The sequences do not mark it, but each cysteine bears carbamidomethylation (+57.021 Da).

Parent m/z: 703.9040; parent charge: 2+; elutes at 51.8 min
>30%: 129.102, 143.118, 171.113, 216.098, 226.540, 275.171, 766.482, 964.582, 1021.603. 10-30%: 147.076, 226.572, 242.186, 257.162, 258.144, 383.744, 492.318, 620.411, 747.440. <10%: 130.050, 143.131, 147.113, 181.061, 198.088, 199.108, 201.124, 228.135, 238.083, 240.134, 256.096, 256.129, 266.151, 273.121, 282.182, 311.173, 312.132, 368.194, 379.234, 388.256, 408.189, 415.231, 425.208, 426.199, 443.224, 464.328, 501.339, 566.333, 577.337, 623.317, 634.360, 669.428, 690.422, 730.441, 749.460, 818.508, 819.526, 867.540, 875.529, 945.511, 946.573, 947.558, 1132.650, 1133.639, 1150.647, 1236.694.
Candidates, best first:
1. GLSQGPTPPALLKQ, 99%
Modifications: none | Error: +0.4 ppm | Bond coverage: 10 of 13 | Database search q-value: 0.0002 | Residues whose order the peaks leave open: G1-L2, P6-T7, P9-A10
Assignments: 147.076 [y_1], 275.171 [y_2], 388.256 [y_3], 501.339 [y_4], 669.428 [y_6], 766.482 [y_7], 383.744 [y_7++], 964.582 [y_9], 1021.603 [y_10], 1236.694 [y_12], 171.113 [b_2], 258.144 [b_3], 443.224 [b_5], 130.050 [y_1-NH3], 257.162 [y_2-H2O], 749.460 [y_7-NH3], 946.573 [y_9-H2O], 947.558 [y_9-NH3], 566.333 [y_11-H2O++], 240.134 [b_3-H2O], 368.194 [b_4-H2O], 426.199 [b_5-NH3], 623.317 [b_7-H2O], 143.118 [a_2], 415.231 [a_5], 198.088 [int(SQ-H2O)], 199.108 [int(PT)], 201.124 [int(LS)], 216.098 [int(SQ)], 242.186 [int(LK)], 256.129 [int(GPT)], 266.151 [int(PPA)], 273.121 [int(SQG)], 282.182 [int(PAL)], 379.234 [int(PPAL)], 492.318 [int(PPALL)], 577.337 [int(PTPPAL)], 620.411 [int(PPALLK)]

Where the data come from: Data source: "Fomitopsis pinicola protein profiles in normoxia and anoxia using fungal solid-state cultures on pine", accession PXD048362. Sample from Fomitopsis pinicola. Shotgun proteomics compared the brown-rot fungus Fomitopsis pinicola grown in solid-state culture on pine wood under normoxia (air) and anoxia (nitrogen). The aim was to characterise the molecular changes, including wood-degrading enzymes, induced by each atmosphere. The enzyme used for digestion was trypsin. The mass spectrometer used for acquisition was Orbitrap Exploris 480.